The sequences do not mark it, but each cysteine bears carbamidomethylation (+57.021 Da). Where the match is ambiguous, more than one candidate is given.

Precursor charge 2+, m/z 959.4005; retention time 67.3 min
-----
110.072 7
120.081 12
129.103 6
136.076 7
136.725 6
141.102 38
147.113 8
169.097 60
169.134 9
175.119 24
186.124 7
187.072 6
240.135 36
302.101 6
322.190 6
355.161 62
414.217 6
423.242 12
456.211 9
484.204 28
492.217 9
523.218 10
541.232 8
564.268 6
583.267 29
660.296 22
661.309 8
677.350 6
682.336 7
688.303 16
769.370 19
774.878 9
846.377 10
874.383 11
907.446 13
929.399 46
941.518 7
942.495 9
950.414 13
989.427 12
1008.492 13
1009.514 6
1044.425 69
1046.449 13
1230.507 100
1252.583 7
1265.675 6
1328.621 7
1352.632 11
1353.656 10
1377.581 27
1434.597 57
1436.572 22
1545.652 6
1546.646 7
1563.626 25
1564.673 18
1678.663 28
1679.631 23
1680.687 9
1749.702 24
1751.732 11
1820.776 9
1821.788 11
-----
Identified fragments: 1230.507 is y9, 1044.425 is y8, 355.161 is b4, 169.097 is b2, 1434.597 is y11, 929.399 is y7, 141.102 is a2, 240.135 is b3, 583.267 is y4, 1678.663 is y13, 484.204 is b5, 1377.581 is y10, 1563.626 is y12, 1749.702 is y14, 175.119 is y1, 660.296 is a7, 769.370 is y6, 688.303 is b7, 423.242 is y3, 120.081 is imm(F), 874.383 is b8, 846.377 is a8, 523.218 is b6-18, 456.211 is a5, 541.232 is b6, 682.336 is y5, 187.072 is internal AD, 322.190 is y2, 302.101 is internal DEG
Best hit: PAADEGFWDCSVCTFR
Assignment confidence: secure, 99%
PTMs: only the fixed ones
Formula: C83H116N22O27S2
Precursor error: +2.2 ppm
Explained intensity: 71%
Cleavages seen: 14 of 15
From protein: RING1 and YY1-binding protein (Rybp, Q8CCI5)
Position in protein: 18-33
Species: Mus musculus
Neutral mass: 1916.786 Da

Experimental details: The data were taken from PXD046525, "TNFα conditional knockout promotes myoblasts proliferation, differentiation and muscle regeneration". This sample is of Mus musculus origin. Proteolytic enzyme: trypsin. Instrument = Orbitrap Exploris 480; fragmentation = HCD.